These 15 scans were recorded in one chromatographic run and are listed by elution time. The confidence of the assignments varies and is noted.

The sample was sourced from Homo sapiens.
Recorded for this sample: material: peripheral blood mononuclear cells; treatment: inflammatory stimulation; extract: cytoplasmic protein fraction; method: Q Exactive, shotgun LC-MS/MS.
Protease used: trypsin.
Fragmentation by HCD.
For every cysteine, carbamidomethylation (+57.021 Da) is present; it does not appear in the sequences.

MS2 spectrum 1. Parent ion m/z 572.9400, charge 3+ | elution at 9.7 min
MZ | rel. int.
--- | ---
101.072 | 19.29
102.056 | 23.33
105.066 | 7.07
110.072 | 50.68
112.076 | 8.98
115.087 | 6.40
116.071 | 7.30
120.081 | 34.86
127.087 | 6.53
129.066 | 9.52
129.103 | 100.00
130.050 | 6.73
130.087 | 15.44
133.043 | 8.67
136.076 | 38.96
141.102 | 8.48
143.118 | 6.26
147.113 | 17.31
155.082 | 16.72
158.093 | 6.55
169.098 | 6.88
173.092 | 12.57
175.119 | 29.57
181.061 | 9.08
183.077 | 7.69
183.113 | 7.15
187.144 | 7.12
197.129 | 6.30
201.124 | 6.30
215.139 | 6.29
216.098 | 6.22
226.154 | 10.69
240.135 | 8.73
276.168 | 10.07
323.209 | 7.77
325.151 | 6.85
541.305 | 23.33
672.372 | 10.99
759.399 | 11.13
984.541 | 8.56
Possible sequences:
1. EATSSCPPKSPLGETR - 90%
Marked peaks:
- 102.056: a1
- 133.043: imm C(cam)
- 158.093: y1-NH3
- 173.092: a2
- 175.119: y1
- 183.077: b2-H2O
- 276.168: y2
- 323.209: int PPK
- 541.305: y10^2
- 672.372: y6
- 759.399: y7
- 984.541: y9

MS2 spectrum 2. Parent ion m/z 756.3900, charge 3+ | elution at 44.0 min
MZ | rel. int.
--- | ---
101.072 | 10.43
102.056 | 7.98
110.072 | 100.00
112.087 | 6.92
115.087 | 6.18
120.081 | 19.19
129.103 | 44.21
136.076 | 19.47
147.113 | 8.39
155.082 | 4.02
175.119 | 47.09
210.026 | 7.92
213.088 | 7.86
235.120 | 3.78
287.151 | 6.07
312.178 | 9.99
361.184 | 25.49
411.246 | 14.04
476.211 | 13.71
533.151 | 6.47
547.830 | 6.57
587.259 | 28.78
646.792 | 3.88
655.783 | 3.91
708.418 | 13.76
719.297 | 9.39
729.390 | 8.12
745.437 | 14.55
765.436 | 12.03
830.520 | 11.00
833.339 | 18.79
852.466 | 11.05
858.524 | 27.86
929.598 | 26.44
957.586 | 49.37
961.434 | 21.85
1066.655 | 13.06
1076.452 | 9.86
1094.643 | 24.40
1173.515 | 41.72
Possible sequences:
1. FRQLSILVHPDKNQDDADR - 99%
Marked peaks:
- 101.072: imm Q
- 110.072: imm H
- 112.087: imm R-NH3
- 120.081: imm F
- 175.119: y1
- 213.088: int PD
- 235.120: int HP
- 287.151: b2-NH3
- 361.184: y3
- 476.211: y4
- 547.830: b9^2
- 587.259: y10^2
- 646.792: y11-H2O^2
- 655.783: y11^2
- 719.297: y6
- 745.437: b6
- 830.520: a7
- 833.339: y7
- 858.524: b7
- 929.598: a8
- 957.586: b8
- 961.434: y8
- 1066.655: a9
- 1076.452: y9
- 1094.643: b9
- 1173.515: y10

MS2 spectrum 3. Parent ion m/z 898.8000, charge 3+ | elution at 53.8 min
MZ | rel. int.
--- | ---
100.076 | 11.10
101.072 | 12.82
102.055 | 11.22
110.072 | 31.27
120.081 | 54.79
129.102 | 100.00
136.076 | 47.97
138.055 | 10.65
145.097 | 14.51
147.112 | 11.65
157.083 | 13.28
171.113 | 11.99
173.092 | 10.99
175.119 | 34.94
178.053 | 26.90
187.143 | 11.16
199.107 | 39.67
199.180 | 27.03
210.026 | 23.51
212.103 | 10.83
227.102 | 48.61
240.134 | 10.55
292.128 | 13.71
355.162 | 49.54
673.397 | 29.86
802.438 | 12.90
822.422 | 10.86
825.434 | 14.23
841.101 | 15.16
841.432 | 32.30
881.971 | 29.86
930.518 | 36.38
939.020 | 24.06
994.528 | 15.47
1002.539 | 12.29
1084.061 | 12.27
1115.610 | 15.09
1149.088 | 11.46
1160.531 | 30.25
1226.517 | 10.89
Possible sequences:
1. ATPEQYQILKENYGQKEAEKVAR isolated at M+1 - 85%
Marked peaks:
- 101.072: imm Q
- 102.055: imm E
- 136.076: imm Y
- 145.097: a2
- 173.092: b2
- 175.119: y1
- 355.162: int PEQ
- 673.397: y6
- 802.438: y7
- 825.434: y14^2
- 841.101: y21^3
- 841.432: y21^3 13C
- 881.971: y15^2
- 930.518: y8
- 1002.539: y17^2
- 1084.061: y18^2
- 1115.610: y10

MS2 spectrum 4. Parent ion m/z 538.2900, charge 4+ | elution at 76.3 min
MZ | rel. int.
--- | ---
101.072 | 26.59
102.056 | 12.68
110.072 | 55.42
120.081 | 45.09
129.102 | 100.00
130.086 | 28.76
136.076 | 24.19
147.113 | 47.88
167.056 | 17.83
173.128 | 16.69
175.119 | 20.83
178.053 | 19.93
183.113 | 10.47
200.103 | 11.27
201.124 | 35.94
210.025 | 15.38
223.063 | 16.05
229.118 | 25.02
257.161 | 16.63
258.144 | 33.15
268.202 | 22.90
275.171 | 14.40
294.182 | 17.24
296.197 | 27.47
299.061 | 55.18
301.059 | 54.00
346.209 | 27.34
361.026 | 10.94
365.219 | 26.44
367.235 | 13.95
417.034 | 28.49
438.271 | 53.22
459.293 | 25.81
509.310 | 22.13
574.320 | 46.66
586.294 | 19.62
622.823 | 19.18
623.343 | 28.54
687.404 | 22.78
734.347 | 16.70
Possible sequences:
1. [Acetyl]-M[Oxidation]VLAAAGGVEHQQLLDLAQK - 90%
Marked peaks:
- 101.072: imm Q
- 102.056: imm E
- 110.072: imm H
- 129.102: y1-H2O
- 130.086: y1-NH3
- 147.113: y1
- 200.103: int AAG
- 257.161: y2-H2O
- 258.144: y2-NH3
- 275.171: y2
- 346.209: y3
- 459.293: y4
- 574.320: y5
- 687.404: y6

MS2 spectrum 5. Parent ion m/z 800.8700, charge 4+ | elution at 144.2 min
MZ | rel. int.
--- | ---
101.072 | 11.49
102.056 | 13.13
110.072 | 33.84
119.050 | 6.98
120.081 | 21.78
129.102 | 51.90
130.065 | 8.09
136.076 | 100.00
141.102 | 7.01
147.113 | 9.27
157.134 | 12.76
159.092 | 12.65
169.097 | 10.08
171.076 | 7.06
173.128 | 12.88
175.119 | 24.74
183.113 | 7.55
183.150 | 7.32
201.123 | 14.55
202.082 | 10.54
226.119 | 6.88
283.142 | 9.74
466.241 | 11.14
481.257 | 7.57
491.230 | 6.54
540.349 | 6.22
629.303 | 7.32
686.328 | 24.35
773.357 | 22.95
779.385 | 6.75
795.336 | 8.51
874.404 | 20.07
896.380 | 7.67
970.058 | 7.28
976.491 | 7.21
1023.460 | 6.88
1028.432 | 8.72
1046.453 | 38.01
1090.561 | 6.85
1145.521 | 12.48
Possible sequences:
1. AIKQVYEEEYGSSLEDDVVGDTSGYYQR - 90%
Marked peaks:
- 101.072: imm Q
- 102.056: imm E
- 136.076: imm Y
- 157.134: a2
- 173.128: int SL-CO
- 175.119: y1
- 183.113: int SL-H2O
- 201.123: int SL
- 466.241: y3
- 481.257: b8^2
- 540.349: b5
- 629.303: y4
- 686.328: y5
- 773.357: y6
- 874.404: y7
- 1046.453: y9
- 1145.521: y10

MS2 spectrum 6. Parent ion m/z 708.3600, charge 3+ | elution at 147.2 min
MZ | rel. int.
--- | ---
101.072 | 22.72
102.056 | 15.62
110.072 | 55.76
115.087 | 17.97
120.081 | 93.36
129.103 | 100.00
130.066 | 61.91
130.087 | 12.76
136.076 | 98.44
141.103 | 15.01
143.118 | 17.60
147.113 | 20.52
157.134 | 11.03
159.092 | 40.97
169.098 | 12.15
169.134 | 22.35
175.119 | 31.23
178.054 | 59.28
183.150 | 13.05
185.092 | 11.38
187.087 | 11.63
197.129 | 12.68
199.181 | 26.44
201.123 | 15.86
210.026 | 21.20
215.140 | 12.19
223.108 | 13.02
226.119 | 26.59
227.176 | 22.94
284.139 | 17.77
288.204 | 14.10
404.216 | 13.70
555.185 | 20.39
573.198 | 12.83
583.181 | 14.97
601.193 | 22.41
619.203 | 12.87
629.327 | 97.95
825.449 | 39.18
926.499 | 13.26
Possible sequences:
1. APSVASSWQPWTPVPQAGEK - 90%
Marked peaks:
- 101.072: imm Q
- 102.056: imm E
- 129.103: y1-H2O
- 130.087: y1-NH3
- 141.103: a2
- 147.113: y1
- 159.092: imm W
- 169.098: b2
- 404.216: y4
- 629.327: y6
- 825.449: y8
- 926.499: y9

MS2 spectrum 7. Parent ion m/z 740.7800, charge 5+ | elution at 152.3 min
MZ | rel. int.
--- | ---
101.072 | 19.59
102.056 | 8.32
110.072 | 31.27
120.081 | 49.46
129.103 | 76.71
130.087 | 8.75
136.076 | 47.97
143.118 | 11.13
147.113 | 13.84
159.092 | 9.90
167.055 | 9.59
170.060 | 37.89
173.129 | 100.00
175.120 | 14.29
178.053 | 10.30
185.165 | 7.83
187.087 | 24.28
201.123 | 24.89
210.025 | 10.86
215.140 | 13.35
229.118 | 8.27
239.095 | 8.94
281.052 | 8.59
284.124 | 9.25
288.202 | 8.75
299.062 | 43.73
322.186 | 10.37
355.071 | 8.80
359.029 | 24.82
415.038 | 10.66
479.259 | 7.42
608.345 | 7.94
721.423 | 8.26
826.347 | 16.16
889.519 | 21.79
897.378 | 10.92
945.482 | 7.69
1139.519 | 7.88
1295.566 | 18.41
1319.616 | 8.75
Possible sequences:
1. TVEIVHIDIADRSQVEPADYKADEDPALFQSVK isolated at M+1 - 60%
Marked peaks:
- 101.072: imm Q
- 102.056: imm E
- 110.072: imm H
- 120.081: imm F
- 129.103: y1-H2O
- 130.087: y1-NH3
- 136.076: imm Y
- 147.113: y1
- 173.129: a2
- 201.123: b2
- 284.124: int PAD
- 479.259: int EIVH
- 608.345: y5
- 721.423: y6
- 889.519: y8

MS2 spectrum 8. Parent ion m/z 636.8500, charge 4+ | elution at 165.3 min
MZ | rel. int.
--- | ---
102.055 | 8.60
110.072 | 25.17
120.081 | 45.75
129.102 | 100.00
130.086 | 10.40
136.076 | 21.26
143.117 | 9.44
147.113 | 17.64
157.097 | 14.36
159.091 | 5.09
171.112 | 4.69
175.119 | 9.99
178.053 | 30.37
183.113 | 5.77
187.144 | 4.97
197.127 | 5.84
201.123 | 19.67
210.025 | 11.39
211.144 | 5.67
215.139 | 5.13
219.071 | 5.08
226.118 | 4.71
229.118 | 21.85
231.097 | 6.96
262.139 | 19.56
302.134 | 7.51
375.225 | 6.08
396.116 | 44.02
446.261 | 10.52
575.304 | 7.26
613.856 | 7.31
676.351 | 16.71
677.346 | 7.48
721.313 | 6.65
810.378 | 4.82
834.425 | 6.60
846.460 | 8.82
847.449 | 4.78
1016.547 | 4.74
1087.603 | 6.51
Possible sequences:
1. GVVEVTHDLQKHLAGLGLTEAIDK isolated at M+1 - 85%
2. GVVEVTHDLQ[Deamidated]KHLAGLGLTEAIDK - 5%
Marked peaks for the first candidate:
- 102.055: imm E
- 110.072: imm H
- 129.102: a2
- 130.086: y1-NH3
- 143.117: int GL-CO
- 147.113: y1
- 157.097: b2
- 171.112: int GL
- 183.113: int VT-H2O
- 187.144: int LT-CO
- 197.127: int LT-H2O
- 201.123: int VT
- 215.139: int LT
- 229.118: int VE
- 231.097: int TE
- 262.139: y2
- 302.134: int TEA
- 375.225: y3
- 446.261: y4
- 575.304: y5
- 676.351: y6
- 846.460: y8
- 1087.603: y11

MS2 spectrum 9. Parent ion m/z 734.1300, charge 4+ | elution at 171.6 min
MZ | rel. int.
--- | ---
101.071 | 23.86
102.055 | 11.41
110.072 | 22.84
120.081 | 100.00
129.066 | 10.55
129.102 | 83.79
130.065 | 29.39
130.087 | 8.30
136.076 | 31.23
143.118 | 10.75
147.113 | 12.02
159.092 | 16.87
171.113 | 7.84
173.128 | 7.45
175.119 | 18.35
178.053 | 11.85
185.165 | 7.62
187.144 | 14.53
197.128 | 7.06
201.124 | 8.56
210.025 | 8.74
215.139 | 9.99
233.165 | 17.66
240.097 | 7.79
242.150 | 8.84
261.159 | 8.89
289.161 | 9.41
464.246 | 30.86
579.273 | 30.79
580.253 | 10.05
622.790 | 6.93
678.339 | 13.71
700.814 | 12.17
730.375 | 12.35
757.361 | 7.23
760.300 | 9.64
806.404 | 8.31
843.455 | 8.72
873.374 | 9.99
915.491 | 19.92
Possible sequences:
1. FLEQQN[Deamidated]QVLQTKWELLQQVDTSTR - 25%
2. FLEQQNQ[Deamidated]VLQTKWELLQQVDTSTR - 15%
3. FLEQ[Deamidated]QNQVLQTKWELLQQVDTSTR - 10%
4. FLEQQ[Deamidated]NQVLQTKWELLQQVDTSTR - 10%
Marked peaks for the first candidate:
- 101.071: imm Q
- 102.055: imm E
- 120.081: imm F
- 159.092: imm W
- 175.119: y1
- 233.165: a2
- 261.159: b2
- 464.246: y4
- 579.273: y5
- 678.339: y6
- 806.404: y7

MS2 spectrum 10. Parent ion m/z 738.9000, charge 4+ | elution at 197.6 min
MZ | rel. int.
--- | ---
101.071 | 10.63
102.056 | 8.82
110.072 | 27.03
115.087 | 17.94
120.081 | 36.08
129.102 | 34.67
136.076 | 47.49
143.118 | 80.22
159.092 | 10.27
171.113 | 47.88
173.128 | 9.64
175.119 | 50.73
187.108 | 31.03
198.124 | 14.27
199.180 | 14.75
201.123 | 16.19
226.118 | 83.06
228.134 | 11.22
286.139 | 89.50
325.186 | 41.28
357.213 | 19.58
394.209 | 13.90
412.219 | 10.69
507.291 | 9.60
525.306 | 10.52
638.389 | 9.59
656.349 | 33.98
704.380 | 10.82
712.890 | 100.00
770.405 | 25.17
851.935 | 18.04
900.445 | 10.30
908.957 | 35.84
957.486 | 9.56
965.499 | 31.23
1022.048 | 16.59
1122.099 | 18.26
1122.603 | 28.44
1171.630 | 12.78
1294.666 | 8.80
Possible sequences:
1. GLDVPQVSLIINYDLPNNRELYIHR isolated at M+1 - 90%
Marked peaks:
- 101.071: imm Q
- 102.056: imm E
- 110.072: imm H
- 136.076: imm Y
- 143.118: a2
- 171.113: b2
- 173.128: int SL-CO
- 175.119: y1
- 187.108: int VS
- 198.124: int PQ-CO
- 201.123: int SL
- 226.118: int PQ
- 228.134: int QV
- 286.139: b3
- 325.186: int VPQ
- 412.219: int PQVS
- 525.306: int PQVSL
- 638.389: int PQVSLI
- 656.349: y10^2
- 704.380: y11-NH3^2
- 712.890: y11^2
- 770.405: y12^2
- 851.935: y13^2
- 900.445: y14-NH3^2
- 908.957: y14^2
- 965.499: y15^2
- 1022.048: y16^2
- 1122.099: y18^2
- 1122.603: y18^2 13C
- 1171.630: y19^2
- 1294.666: y10-NH3

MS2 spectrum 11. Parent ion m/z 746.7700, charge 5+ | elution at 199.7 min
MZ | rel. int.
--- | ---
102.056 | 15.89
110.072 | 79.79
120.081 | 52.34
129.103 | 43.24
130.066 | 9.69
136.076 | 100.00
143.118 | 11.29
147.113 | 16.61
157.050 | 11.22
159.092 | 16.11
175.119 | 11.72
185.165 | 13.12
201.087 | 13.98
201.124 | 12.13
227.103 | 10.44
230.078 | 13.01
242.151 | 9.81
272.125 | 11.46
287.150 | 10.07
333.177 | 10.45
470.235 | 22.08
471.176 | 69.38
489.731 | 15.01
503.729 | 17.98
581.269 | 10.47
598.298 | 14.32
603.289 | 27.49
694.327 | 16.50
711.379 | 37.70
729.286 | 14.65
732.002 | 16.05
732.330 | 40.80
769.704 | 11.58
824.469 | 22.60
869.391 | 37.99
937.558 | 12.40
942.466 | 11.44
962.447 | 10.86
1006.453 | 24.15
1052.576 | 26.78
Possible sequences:
1. FRPSDEHHPEVKADGYVDN[Deamidated]LAEAVDLLLQHADK - 65%
2. FRPSDEHHPEVKADGYVDNLAEAVDLLLQHADK isolated at M+1 - 25%
Marked peaks for the first candidate:
- 102.056: imm E
- 110.072: imm H
- 120.081: imm F
- 129.103: y1-H2O
- 136.076: imm Y
- 147.113: y1
- 201.087: int AE
- 227.103: int PE
- 242.151: int LQ
- 272.125: int AEA
- 287.150: b2-NH3
- 333.177: y3
- 470.235: y4
- 503.729: b8^2
- 581.269: y5-NH3
- 598.298: y5
- 603.289: b5
- 711.379: y6
- 732.330: b6
- 824.469: y7
- 869.391: b7
- 1006.453: b8
- 1052.576: y9

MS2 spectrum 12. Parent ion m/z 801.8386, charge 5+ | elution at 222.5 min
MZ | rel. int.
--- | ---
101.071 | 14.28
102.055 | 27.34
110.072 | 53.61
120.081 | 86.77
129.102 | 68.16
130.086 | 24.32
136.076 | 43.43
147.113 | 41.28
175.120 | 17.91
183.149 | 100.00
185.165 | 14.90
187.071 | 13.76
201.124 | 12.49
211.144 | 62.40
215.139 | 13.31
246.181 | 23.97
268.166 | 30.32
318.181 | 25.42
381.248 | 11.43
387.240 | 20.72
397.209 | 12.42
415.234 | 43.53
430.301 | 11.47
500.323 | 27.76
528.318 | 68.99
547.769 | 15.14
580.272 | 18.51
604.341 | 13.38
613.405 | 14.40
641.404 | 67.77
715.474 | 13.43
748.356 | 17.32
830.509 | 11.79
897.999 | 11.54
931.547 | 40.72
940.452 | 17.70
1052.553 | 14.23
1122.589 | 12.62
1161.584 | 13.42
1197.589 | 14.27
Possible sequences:
1. IPIGFIPLGETSSLSHTLFAESGNKVQHITDATLAIVK - 90%
Marked peaks:
- 101.071: imm Q
- 102.055: imm E
- 110.072: imm H
- 120.081: imm F
- 129.102: y1-H2O
- 130.086: y1-NH3
- 147.113: y1
- 183.149: a2
- 187.071: int GE
- 201.124: int SL
- 211.144: b2
- 215.139: int TL
- 246.181: y2
- 268.166: int PIG
- 318.181: int IGF
- 381.248: b4
- 397.209: int PLGE
- 415.234: int PIGF
- 430.301: y4
- 500.323: a5
- 528.318: b5
- 613.405: a6
- 641.404: b6
- 715.474: y7
- 830.509: y8
- 897.999: y17^2
- 931.547: y9

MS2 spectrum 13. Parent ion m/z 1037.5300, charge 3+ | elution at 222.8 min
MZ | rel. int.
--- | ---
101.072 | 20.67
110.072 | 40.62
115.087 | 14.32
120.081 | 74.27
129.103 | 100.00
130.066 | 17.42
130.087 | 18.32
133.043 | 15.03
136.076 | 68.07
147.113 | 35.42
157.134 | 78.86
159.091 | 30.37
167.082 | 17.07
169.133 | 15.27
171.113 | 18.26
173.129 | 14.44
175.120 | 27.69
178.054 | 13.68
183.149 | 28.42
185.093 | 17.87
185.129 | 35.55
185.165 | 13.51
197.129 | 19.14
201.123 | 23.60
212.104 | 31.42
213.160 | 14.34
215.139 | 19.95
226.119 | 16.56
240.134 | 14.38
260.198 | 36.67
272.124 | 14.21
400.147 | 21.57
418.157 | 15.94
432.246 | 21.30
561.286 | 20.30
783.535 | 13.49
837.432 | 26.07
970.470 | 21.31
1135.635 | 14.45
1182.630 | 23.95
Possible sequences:
1. AISTTCIPNYPDRNLPTIFVYLEGDIK - 90%
Marked peaks:
- 120.081: imm F
- 129.103: y1-H2O
- 130.087: y1-NH3
- 133.043: imm C(cam)
- 136.076: imm Y
- 147.113: y1
- 157.134: a2
- 173.129: int IS-CO
- 185.129: b2
- 197.129: int TI-H2O
- 201.123: int IS
- 212.104: int PN
- 215.139: int TI
- 260.198: y2
- 432.246: y4
- 561.286: y5
- 837.432: y7
- 1182.630: y20^2

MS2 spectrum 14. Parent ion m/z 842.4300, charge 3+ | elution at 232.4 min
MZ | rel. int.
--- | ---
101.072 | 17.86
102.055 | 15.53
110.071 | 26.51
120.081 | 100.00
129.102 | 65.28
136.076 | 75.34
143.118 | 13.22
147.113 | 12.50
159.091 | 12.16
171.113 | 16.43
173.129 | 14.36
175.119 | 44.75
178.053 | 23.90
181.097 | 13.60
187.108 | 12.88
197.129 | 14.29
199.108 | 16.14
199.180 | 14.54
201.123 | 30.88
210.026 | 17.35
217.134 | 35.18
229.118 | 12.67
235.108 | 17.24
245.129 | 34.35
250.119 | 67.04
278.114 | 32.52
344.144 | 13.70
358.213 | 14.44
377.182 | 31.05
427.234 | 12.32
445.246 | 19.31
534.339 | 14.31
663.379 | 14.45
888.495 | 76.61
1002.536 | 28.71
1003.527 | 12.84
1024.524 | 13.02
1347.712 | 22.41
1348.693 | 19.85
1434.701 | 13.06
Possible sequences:
1. NYVEDIPFLSPTFNPQEVFIR - 90%
Marked peaks:
- 101.072: imm Q
- 102.055: imm E
- 120.081: imm F
- 136.076: imm Y
- 171.113: int PT-CO
- 173.129: int LS-CO
- 175.119: y1
- 181.097: int PT-H2O
- 199.108: int PT
- 201.123: int LS
- 217.134: int PF-CO
- 229.118: int VE
- 245.129: int PF
- 250.119: a2
- 278.114: b2
- 344.144: int VED
- 358.213: int IPF
- 377.182: b3
- 445.246: int PFLS
- 534.339: y4
- 663.379: y5
- 888.495: y7
- 1002.536: y8
- 1347.712: y11

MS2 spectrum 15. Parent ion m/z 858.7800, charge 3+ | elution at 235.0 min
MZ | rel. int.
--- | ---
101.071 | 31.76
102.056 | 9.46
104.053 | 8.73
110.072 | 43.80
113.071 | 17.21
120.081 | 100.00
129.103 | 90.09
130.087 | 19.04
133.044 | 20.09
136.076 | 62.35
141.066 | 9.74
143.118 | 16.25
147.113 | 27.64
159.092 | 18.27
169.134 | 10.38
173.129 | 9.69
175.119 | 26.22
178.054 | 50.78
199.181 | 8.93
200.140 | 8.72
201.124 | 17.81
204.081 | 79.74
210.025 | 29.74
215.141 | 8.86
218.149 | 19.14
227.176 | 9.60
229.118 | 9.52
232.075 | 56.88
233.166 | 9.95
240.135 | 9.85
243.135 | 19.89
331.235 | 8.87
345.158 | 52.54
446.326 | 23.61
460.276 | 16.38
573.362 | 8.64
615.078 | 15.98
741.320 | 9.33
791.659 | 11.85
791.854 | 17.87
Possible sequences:
1. CALMEQVAHQTIVMQFILELAK isolated at M+1 - 75%
2. CALMEQVAHQTIVMQ[Deamidated]FILELAK - 5%
Marked peaks for the first candidate:
- 101.071: imm Q
- 102.056: imm E
- 104.053: imm M
- 110.072: imm H
- 120.081: imm F
- 129.103: y1-H2O
- 130.087: y1-NH3
- 133.044: a1
- 147.113: y1
- 199.181: int IL-CO
- 200.140: y2-H2O
- 201.124: y2-NH3
- 204.081: a2
- 215.141: int TI
- 218.149: y2
- 227.176: int IL
- 232.075: b2
- 243.135: int LE
- 331.235: y3
- 345.158: b3
- 460.276: y4
- 573.362: y5